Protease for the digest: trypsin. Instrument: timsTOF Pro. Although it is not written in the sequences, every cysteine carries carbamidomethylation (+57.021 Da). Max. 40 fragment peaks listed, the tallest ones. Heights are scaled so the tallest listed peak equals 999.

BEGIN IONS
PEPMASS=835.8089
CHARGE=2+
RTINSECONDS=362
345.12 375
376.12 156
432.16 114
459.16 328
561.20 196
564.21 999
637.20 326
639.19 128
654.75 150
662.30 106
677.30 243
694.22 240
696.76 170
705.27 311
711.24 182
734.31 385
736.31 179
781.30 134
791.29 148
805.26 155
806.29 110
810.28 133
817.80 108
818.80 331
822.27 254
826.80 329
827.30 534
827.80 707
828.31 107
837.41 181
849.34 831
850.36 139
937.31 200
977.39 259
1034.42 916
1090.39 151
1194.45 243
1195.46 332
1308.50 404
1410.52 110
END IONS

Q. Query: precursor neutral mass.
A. The value is 1669.603 Da, the product of (m/z − 1.00728) and 2.

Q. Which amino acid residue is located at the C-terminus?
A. R = arginine.

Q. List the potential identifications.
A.
1. CTTNCGQN[Deamidated]GICNDR - almost certain

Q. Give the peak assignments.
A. y4 = 564.21 | y5 = 677.30 | y6 = 734.31 | y7 = 849.34 | y8 = 977.39 | y9 = 1034.42 | y10 = 1194.45 | y11 = 1308.50 | y11^2 = 654.75 | y12^2 = 705.27 | b5 = 637.20 | b6 = 694.22 | b7 = 822.27 | b8 = 937.31 | y12-NH3^2 = 696.76 | b3-H2O = 345.12 | b4-H2O = 459.16 | b7-NH3 = 805.26 | b10-NH3 = 1090.39 | precursor-H2O^2 = 826.80 | precursor-NH3^2 = 827.30 | int(TNC) = 376.12 | precursor-NH3^2 13C = 827.80 | y10 13C = 1195.46

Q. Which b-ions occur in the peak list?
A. b5, b6, b7 and b8.

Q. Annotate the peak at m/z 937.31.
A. The peak at m/z 937.31 is the ion b8, which here means the first 8 residues (CTTNCGQN), charge 1+.

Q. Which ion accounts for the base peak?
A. The peak at m/z 564.21 is y4: the last 4 residues (CNDR), charge 1+.